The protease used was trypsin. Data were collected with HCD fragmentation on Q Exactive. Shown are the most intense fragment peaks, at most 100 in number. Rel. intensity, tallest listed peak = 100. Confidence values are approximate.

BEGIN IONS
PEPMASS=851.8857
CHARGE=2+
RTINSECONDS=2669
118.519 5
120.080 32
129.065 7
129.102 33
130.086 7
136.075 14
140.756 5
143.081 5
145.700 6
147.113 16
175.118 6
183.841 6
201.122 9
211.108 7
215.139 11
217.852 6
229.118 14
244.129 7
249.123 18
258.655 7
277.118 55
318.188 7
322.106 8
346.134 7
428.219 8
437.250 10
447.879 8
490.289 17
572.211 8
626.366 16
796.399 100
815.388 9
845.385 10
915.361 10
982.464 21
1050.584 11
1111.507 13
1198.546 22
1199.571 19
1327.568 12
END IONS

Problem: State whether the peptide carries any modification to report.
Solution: Negative.

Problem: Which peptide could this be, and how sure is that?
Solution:
  FEVESEADPFDVYR (99%)

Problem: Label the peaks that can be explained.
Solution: {"y1+": 175.118, "y3+": 437.250, "y6+": 796.399, "y8+": 982.464, "y9+": 1111.507, "y10+": 1198.546, "b2+": 277.118, "a2+": 249.123, "int EV-CO": 201.122, "int EV-H2O": 211.108, "int EV": 229.118, "immonium F": 120.080, "immonium Y": 136.075}

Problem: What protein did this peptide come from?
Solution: Anthranilate synthase component 1 (trpE, B0M9I1, Anaerostipes caccae), residues 246 to 259.

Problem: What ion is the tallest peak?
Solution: At m/z 796.399: y6+, corresponding to the last 6 residues (PFDVYR), charge 1+.

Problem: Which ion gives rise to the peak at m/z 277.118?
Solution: m/z: 277.118 | Ion: b2+ | Description: the first 2 residues (FE), charge 1+

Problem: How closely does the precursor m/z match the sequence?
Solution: theoretical_mz=851.8834; error=+2.7 ppm.